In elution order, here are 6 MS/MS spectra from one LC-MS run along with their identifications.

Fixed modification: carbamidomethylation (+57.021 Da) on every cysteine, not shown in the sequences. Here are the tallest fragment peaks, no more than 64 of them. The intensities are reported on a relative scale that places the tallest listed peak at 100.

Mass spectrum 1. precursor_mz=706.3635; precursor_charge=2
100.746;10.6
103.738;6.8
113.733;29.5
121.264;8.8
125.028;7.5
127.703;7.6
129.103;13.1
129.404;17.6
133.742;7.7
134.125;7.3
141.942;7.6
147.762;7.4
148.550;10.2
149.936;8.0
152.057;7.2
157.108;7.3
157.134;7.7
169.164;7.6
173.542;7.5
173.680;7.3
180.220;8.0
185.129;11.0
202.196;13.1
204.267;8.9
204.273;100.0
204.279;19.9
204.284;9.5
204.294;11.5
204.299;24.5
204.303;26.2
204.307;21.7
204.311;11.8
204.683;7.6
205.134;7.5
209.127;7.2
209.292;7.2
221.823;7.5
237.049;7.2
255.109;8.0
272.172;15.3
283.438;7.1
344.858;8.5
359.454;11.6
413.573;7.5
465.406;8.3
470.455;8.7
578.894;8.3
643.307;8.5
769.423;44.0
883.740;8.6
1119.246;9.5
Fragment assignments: y2 at 272.172, y6 at 769.423, b2 at 185.129, b7 at 643.307, y1-18 at 157.108, a2 at 157.134
Peptide: LASQAGDHFGRPR (good)
Modifications: none
Matched intensity: 14%
Cleavages seen: 3 of 12
Measured neutral mass: 1410.712 Da

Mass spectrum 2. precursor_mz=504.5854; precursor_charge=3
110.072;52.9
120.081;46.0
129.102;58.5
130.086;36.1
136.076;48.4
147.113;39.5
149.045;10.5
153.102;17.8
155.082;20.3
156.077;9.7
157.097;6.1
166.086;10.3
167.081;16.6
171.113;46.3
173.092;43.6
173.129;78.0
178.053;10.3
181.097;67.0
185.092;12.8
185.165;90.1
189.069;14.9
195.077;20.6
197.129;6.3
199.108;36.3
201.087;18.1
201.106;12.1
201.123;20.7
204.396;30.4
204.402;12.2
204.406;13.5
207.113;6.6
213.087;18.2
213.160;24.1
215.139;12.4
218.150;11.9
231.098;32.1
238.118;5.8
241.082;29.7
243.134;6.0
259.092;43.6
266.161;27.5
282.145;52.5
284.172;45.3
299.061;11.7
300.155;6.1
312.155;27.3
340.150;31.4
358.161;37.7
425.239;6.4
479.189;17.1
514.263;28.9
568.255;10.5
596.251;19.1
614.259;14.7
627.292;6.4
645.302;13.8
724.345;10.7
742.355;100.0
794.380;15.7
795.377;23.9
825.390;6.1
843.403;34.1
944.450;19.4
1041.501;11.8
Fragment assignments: y1 at 147.113, y2 at 284.172, y3^2 at 207.113, y4 at 514.263, y5 at 645.302, y6 at 742.355, y7 at 843.403, y8 at 944.450, y9 at 1041.501, b2 at 259.092, b3 at 358.161, y1-18 at 129.102, y1-17 at 130.086, y2-18 at 266.161, y5-18 at 627.292, y6-18 at 724.345, y7-18 at 825.390, b2-18 at 241.082, b3-18 at 340.150, a2 at 231.098, internal PTT-18 at 282.145, internal PTT at 300.155, internal PMTEH at 596.251, immonium H at 110.072
Peptide: EEVIPTTPMTEHK (firm)
Modifications: none
Matched intensity: 45%
Cleavages seen: 11 of 12
Measured neutral mass: 1510.734 Da

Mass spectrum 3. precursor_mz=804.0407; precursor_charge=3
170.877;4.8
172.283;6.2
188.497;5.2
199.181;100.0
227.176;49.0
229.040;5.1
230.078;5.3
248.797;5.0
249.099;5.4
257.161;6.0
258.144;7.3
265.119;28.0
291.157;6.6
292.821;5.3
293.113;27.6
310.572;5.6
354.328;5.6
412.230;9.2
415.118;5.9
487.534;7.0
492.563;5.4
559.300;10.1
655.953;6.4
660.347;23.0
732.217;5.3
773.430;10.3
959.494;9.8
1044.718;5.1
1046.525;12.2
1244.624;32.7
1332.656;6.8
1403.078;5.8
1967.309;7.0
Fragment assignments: y3 at 412.230, y4 at 559.300, y5 at 660.347, y6 at 773.430, y8 at 959.494, y9 at 1046.525, y11 at 1244.624, b2 at 227.176, y2-18 at 257.161, y2-17 at 258.144, a2 at 199.181, internal DN at 230.078, internal YE-28 at 265.119, internal YE at 293.113
Peptide: IIYETDDDNSPTSGEITFHQK (good)
Modifications: none
Matched intensity: 75%
Cleavages seen: 8 of 20
Measured neutral mass: 2409.100 Da

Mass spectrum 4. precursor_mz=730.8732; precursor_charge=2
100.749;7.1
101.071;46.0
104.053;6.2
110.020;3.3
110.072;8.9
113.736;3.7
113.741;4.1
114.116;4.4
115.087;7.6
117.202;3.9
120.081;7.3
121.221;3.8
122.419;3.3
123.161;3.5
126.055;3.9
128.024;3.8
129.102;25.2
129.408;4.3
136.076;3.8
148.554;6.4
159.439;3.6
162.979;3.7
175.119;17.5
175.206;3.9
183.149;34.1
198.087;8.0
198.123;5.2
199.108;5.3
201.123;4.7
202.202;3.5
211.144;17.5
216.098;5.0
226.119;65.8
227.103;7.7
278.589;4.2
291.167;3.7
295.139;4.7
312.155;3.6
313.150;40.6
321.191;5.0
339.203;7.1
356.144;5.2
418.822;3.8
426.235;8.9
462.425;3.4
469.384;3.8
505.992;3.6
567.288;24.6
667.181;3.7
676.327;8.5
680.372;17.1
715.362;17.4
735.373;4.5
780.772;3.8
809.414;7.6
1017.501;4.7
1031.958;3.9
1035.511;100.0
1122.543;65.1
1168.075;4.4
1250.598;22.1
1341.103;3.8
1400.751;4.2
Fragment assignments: y1 at 175.119, y5 at 567.288, y6 at 680.372, y7 at 809.414, y9 at 1035.511, y10 at 1122.543, y11 at 1250.598, b2 at 211.144, b3 at 339.203, b4 at 426.235, y9-18 at 1017.501, b3-18 at 321.191, a2 at 183.149, internal QS-18 at 198.087, internal PQ-28 at 198.123, internal PE-28 at 199.108, internal QS at 216.098, internal PQ at 226.119, internal PE at 227.103, internal PQS-18 at 295.139, internal PQS at 313.150, internal PEE at 356.144, immonium Q at 101.071, immonium F at 120.081
Peptide: LPQSPEEIGTSFR (firm)
Modifications: none
Matched intensity: 72%
Cleavages seen: 7 of 12
Measured neutral mass: 1459.732 Da

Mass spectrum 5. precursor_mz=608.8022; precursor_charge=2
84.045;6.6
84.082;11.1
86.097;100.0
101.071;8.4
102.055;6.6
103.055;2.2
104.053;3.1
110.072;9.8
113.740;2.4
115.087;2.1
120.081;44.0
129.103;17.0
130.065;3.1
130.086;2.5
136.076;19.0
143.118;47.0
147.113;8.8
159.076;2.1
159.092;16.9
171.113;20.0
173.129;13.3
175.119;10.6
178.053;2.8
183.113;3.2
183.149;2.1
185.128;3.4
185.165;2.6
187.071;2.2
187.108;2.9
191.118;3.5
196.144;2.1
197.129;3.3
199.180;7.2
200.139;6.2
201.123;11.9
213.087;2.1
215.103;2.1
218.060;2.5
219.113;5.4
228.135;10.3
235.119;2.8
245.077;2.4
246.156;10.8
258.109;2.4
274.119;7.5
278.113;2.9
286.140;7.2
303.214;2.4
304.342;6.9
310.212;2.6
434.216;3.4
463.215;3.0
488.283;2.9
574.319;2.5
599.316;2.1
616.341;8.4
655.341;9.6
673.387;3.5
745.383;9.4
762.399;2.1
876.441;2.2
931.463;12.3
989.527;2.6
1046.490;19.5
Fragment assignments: y1 at 175.119, y2 at 246.156, y4 at 488.283, y5 at 616.341, y6 at 745.383, y7 at 931.463, y8 at 1046.490, b2 at 171.113, b3 at 286.140, y5-17 at 599.316, a2 at 143.118, internal VD-28 at 187.108, internal VD at 215.103, internal EQ at 258.109, immonium E-18 at 84.045, immonium L/I at 86.097, immonium Q at 101.071, immonium E at 102.055, immonium W at 159.092
Peptide: AVDWEQLEAR (firm)
Modifications: none
Matched intensity: 52%
Cleavages seen: 7 of 9
Measured neutral mass: 1215.590 Da

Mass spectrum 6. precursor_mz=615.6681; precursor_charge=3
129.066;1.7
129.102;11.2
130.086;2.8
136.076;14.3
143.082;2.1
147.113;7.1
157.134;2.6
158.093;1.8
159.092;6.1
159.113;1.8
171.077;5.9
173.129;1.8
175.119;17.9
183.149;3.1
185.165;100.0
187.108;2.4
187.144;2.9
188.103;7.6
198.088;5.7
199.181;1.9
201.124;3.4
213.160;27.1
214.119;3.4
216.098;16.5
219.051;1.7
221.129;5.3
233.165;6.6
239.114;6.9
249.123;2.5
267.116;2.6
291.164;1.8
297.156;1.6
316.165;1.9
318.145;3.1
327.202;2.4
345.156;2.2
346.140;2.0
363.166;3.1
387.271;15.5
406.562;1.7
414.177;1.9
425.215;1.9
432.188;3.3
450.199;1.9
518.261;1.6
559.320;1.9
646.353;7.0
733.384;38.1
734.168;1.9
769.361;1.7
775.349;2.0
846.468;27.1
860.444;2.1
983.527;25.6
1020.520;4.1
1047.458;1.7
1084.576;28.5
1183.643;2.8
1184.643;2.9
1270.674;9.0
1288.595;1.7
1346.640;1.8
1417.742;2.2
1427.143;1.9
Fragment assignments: y1 at 175.119, y3 at 387.271, y5 at 559.320, y6 at 646.353, y7 at 733.384, y8 at 846.468, y9 at 983.527, y10 at 1084.576, y11 at 1183.643, y12 at 1270.674, y13 at 1417.742, b2 at 213.160, b3 at 327.202, y1-17 at 158.093, a2 at 185.165, internal SV-28 at 159.113, internal VT-28 at 173.129, internal SV at 187.108, internal NT-28 at 188.103, internal NT-18 at 198.088, internal VT at 201.124, internal VN at 214.119, internal NT at 216.098, internal TF-28 at 221.129, internal TH at 239.114, internal TF at 249.123, internal NTF-18 at 345.156, internal NTF at 363.166, internal SVTH at 425.215, internal NTFS at 450.199, y11 13C at 1184.643
Peptide: IVNTFSVTHLSSGDVLR (firm)
Modifications: none
Matched intensity: 77%
Cleavages seen: 13 of 16
Measured neutral mass: 1843.982 Da

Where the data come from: The protease used was trypsin. The data come from Q Exactive.